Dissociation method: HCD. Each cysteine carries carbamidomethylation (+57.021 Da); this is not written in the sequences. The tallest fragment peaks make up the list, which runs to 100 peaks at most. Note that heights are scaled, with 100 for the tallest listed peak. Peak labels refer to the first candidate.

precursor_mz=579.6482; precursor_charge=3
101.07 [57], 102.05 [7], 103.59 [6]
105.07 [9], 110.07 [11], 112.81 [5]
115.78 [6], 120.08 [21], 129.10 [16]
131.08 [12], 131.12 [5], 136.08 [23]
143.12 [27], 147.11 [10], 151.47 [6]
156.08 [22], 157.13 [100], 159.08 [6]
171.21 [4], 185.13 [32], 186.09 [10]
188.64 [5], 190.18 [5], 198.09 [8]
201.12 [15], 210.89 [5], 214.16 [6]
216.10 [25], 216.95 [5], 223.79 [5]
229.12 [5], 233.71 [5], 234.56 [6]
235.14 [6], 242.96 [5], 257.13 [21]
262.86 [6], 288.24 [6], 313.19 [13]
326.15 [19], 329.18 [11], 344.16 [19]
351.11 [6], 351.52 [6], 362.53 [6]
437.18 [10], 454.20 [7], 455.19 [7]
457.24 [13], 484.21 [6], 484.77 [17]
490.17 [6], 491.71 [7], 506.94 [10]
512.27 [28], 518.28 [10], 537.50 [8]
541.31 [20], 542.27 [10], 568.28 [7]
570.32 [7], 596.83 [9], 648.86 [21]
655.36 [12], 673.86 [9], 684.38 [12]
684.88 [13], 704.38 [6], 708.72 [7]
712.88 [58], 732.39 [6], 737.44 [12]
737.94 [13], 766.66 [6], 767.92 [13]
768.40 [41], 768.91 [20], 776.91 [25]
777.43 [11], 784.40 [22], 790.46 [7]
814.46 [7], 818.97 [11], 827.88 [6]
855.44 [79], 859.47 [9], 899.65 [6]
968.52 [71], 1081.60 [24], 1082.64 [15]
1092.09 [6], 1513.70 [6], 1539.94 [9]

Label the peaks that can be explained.
156.08 (y1); 257.13 (y2); 542.27 (y4); 655.36 (y5); 784.40 (y6); 855.44 (y7); 968.52 (y8); 484.77 (y8^2+); 1081.60 (y9); 541.31 (y9^2+); 648.86 (y11^2+); 684.38 (y12^2+); 712.88 (y13^2+); 776.91 (y14^2+); 185.13 (b2); 313.19 (b3); 596.83 (y10-NH3^2+); 704.38 (y13-NH3^2+); 768.40 (y14-NH3^2+); 732.39 (b14-NH3^2+); 157.13 (a2); 131.08 (int. AS-CO); 159.08 (int. AS); 186.09 (int. QG); 198.09 (int. SQ-H2O); 216.10 (int. SQ); 329.18 (int. SQI); 344.16 (int. QGAS); 101.07 (Q immonium); 102.05 (E immonium); 110.07 (H immonium); 684.88 (y12^2+ 13C)

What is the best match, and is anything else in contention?
1. ALQGASQIIAEIRETH: 0.99